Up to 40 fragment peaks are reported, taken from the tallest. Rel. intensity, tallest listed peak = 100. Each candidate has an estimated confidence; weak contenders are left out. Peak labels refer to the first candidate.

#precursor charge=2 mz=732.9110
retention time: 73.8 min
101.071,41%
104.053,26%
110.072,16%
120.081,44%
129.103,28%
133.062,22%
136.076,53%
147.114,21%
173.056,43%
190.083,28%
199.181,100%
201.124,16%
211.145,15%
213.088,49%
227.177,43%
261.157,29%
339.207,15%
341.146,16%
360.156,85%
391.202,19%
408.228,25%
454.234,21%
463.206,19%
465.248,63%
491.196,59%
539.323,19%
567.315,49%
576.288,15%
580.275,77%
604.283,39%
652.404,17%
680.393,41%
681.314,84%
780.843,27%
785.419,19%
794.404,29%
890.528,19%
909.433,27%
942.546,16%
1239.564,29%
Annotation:
133.062	y1 +N
190.083	y2 +G
785.419	y8
211.145	b2 +LP
454.234	b4 +EN
567.315	b5 +L
680.393	b6 +L
890.528	b8 +PL
173.056	y2-NH3
539.323	a5
652.404	a6
101.071	Q immonium
Peptide: LPENLLPLQSGIGN 0.99
Modifications: none
Molecular formula: C65H109N17O21
Matched intensity: 24%
Backbone bonds with an ion: 7 of 13
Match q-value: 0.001
Protein's organism: Saccharomyces cerevisiae
Precursor neutral mass: 1463.807 Da
Specificity: one end was not made by the enzyme
Order not shown by the fragments: L1-P2, E3-N4, P7-L8, Q9-I12

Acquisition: Source species: Saccharomyces cerevisiae. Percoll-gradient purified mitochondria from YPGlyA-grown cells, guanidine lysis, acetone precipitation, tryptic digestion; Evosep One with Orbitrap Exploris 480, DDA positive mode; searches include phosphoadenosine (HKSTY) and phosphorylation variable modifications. Sample details: material: mitochondria; genotype: wild type; method: Orbitrap Exploris 480, DDA positive mode. Protease used: trypsin. Fragmentation was done with HCD.